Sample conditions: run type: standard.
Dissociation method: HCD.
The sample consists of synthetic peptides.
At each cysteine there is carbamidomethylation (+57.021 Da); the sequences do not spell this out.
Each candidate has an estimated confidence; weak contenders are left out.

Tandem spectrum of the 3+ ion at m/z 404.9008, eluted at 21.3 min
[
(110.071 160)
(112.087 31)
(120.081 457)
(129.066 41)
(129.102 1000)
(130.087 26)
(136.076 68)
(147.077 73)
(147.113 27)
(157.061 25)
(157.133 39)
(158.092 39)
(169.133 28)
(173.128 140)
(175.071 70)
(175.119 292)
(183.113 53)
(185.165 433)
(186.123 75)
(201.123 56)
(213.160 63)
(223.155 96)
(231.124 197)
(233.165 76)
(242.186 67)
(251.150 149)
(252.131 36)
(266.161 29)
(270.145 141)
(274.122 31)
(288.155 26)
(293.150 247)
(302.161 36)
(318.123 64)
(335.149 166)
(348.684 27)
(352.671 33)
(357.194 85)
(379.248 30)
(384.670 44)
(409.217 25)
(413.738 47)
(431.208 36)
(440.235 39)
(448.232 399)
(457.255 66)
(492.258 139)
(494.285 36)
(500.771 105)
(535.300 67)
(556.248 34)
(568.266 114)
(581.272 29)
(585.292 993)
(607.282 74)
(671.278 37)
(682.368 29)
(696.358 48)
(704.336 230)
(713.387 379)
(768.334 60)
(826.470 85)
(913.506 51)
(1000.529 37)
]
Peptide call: VLSSLKHLCR
P(correct): 99%
Modifications: only the fixed ones | Formula: C52H93N17O14S | Error: -0.2 ppm | Share of listed intensity explained: 64% | Backbone bonds with an ion: 8 of 9
Peaks accounted for:
585.292,y4
185.165,a2
448.232,y3
713.387,y5
175.119,y1
293.150,y4++
335.149,y2
110.071,immonium H
251.150,internal HL
270.145,internal LSS-H2O
173.128,internal LS-CO
492.258,y8-NH3++
568.266,y4-NH3
500.771,y8++
223.155,internal HL-CO
826.470,y6
357.194,y5++
147.077,internal SS-CO
175.071,internal SS
242.186,internal LK
457.255,y7++
318.123,y2-NH3
213.160,b2
201.123,internal LS
183.113,internal LS-H2O
913.506,y7
696.358,y5-NH3
413.738,y6++
158.092,y1-NH3
1000.529,y8
431.208,y3-NH3
112.087,immonium R-NH3
274.122,internal LC
379.248,internal LKH
266.161,internal KH
348.684,y5-NH3++
288.155,internal LSS
157.061,internal SS-H2O